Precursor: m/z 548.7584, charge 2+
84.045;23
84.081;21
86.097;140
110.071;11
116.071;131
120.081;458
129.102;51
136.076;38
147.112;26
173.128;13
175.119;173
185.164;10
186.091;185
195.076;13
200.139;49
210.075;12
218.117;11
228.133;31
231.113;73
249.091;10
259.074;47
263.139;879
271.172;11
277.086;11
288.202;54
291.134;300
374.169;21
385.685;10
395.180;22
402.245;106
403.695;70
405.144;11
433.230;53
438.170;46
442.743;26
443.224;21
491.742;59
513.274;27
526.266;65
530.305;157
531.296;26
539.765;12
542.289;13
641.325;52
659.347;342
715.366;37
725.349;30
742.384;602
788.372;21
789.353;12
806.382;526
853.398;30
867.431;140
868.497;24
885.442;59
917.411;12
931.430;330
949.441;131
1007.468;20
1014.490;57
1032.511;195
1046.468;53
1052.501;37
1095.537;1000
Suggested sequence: FE[Methyl]M[Oxidation]EQNLR (prob. 90%)
Formula: C46H73N13O16S
Monoisotopic mass: 1095.5019 Da
Mass error: +0.3 ppm
Share of listed intensity explained: 64%
Bonds covered: 7 of 7
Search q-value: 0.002
Taxon: Homo sapiens
Peak identities: 175.12 -> y1, 288.20 -> y2, 402.25 -> y3, 530.31 -> y4, 659.35 -> y5, 806.38 -> y6, 403.70 -> y6++, 949.44 -> y7, 291.13 -> b2, 438.17 -> b3, 513.27 -> y4-NH3, 742.38 -> y6-CH4SO, 788.37 -> y6-H2O, 789.35 -> y6-NH3, 395.18 -> y6-NH3++, 885.44 -> y7-CH4SO, 931.43 -> y7-H2O, 374.17 -> b3-CH4SO, 263.14 -> a2, 200.14 -> internal NL-CO, 228.13 -> internal NL, 249.09 -> internal M[Oxidation]E-CO, 259.07 -> internal M[Oxidation]E-H2O, 277.09 -> internal M[Oxidation]E, 405.14 -> internal M[Oxidation]EQ, 84.05 -> imm(E-H2O), 86.10 -> imm(L/I), 120.08 -> imm(F)

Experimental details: The origin of the sample is Arabidopsis thaliana. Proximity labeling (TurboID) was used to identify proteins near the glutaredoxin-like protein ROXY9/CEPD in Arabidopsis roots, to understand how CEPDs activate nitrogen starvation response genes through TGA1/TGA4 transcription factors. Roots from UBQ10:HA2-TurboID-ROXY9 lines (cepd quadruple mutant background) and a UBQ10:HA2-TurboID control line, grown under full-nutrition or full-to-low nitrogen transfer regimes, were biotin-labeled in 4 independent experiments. Sample details: strain: Col-0; material: root; treatment: biotin 150 µM, 1 h; extract: streptavidin pull-down of biotinylated proteins. Proteolytic enzyme: trypsin. Acquisition was done on Q Exactive HF. Peaks come from MaxQuant's processed lists, in which most multiply charged fragments are given as 1+.